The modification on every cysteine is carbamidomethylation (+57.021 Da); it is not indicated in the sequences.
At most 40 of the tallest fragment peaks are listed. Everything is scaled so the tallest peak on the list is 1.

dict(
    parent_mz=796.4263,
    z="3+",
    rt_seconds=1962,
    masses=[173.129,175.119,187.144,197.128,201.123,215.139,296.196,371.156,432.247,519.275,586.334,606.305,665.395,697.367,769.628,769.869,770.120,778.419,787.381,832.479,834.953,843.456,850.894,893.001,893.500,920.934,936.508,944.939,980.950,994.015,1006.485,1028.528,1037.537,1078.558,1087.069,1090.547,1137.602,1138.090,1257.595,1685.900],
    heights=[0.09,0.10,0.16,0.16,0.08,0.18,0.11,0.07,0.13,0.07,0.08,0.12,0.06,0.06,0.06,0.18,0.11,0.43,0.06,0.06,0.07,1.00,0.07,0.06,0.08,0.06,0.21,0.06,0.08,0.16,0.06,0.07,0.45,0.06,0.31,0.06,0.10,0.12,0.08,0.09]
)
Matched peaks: -
Peptide matches: unidentified

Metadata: Organism of origin: Nicotiana benthamiana. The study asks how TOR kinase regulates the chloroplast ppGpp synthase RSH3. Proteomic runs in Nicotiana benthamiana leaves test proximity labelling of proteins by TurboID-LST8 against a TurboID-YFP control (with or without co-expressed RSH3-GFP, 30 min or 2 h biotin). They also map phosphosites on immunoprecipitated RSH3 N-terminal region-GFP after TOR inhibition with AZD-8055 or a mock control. Experimental condition: material: leaf; treatment: vehicle (DMSO). Peptides were produced with trypsin as the protease. Note that the data were acquired on Q Exactive with HCD fragmentation.